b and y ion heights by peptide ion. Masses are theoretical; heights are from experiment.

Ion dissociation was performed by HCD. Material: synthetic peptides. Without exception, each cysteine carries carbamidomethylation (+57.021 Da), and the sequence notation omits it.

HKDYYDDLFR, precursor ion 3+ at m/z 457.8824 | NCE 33
175.119 34 y1+
191.098 2 b3++
218.139 2 y3++
266.161 11 b2+
272.629 8 b4++
322.187 65 y2+
354.161 4 b5++
381.188 14 b3+
411.674 11 b6++
435.271 77 y3+
469.188 10 b7++
544.251 18 b4+
550.298 81 y4+
617.791 2 y9++
665.325 100 y5+
707.315 5 b5+
822.342 4 b6+
828.389 8 y6+
937.369 6 b7+

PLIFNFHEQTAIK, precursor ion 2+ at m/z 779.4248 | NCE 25
147.113 20 y1+
211.144 76 b2+
260.197 17 y2+
324.228 40 b3+
331.234 10 y3+
432.282 5 y4+
471.297 13 b4+
560.340 11 y5+
585.340 6 b5+
614.311 18 b10++
617.814 31 y10++
649.830 44 b11++
674.356 100 y11++
689.383 16 y6+
706.372 4 b12++
730.898 29 y12++
732.408 6 b6+
826.442 42 y7+
869.467 5 b7+
973.510 31 y8+
998.509 4 b8+
1087.553 46 y9+
1126.568 5 b9+
1227.616 6 b10+
1234.621 81 y10+
1298.653 19 b11+
1347.706 30 y11+
1411.737 16 b12+

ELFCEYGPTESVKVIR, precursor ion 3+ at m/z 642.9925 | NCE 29
175.119 9 y1+
243.134 29 b2+
288.203 5 y2+
351.237 3 y6++
387.271 8 y3+
390.202 4 b3+
415.758 2 y7++
466.282 3 y8++
514.809 39 y9++
515.366 6 y4+
543.319 100 y10++
550.233 1 b4+
614.435 5 y5+
624.851 90 y11++
689.372 54 y12++
701.467 16 y6+
769.388 63 y13++
830.509 9 y7+
842.922 32 y14++
931.557 6 y8+
1028.610 14 y9+
1085.631 21 y10+
1248.695 9 y11+
1377.737 3 y12+

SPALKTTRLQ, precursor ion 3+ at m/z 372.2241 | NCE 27
147.076 38 y1+
185.092 21 b2+
256.129 6 b3+
373.730 29 y6++
416.262 13 y3+
428.256 6 b8++
430.272 25 y7++
465.790 100 y8++
514.317 79 y9++
517.309 42 y4+
618.357 96 y5+
746.452 38 y6+
859.536 13 y7+

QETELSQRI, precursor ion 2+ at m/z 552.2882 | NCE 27
132.102 2 y1+
258.108 20 b2+
288.203 10 y2+
359.156 5 b3+
416.262 17 y3+
423.738 5 y7++
486.741 24 b8++
503.294 100 y4+
616.378 59 y5+
745.420 27 y6+
846.468 78 y7+
975.511 15 y8+

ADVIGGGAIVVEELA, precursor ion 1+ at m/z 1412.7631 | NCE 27
286.140 5 b3+
399.224 8 b4+
456.245 4 b5+
461.224 1 y4+
513.267 4 b6+
560.293 2 y5+
570.288 22 b7+
641.325 100 b8+
659.361 3 y6+
754.409 87 b9+
772.445 2 y7+
853.478 67 b10+
952.546 31 b11+
1014.547 3 y11+
1081.589 16 b12+
1127.631 2 y12+
1210.631 21 b13+
1323.715 6 b14+

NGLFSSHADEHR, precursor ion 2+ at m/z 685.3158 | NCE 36
172.072 86 b2+
175.119 47 y1+
285.156 91 b3+
312.178 55 y2+
382.675 29 y6++
426.191 11 y7++
441.220 51 y3+
469.707 15 y8++
543.242 30 y9++
556.247 14 y4+
627.284 53 y5+
764.343 38 y6+
851.375 48 y7+
938.407 100 y8+
1085.476 71 y9+

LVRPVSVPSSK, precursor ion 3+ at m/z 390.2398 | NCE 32
147.113 18 y1+
185.134 3 b3++
209.618 41 y4++
213.160 5 b2+
233.660 2 b4++
234.145 46 y2+
283.195 2 b5++
321.177 47 y3+
326.711 5 b6++
369.261 21 b3+
418.230 100 y4+
466.314 2 b4+
478.780 11 y9++
517.298 3 y5+
528.314 18 y10++
565.382 14 b5+
604.330 4 y6+
652.414 59 b6+
751.482 4 b7+
800.451 2 y8+

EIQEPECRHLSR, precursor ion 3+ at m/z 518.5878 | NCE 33
175.119 5 y1+
243.134 2 b2+
262.151 1 y2+
375.235 1 y3+
414.716 14 y6++
479.238 3 y7++
512.294 3 y4+
527.764 100 y8++
592.285 38 y9++
656.315 61 y10++
712.857 2 y11++

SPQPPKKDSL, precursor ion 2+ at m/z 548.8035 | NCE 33
132.102 2 y1+
185.092 10 b2+
219.134 4 y2+
313.151 8 b3+
344.205 2 y6++
392.732 6 y7++
410.203 2 b4+
439.740 4 b8++
462.256 5 y4+
483.256 3 b9++
505.287 6 y9++
590.351 2 y5+
687.404 15 y6+
763.446 1 b7+
784.456 100 y7+
878.473 3 b8+
912.515 2 y8+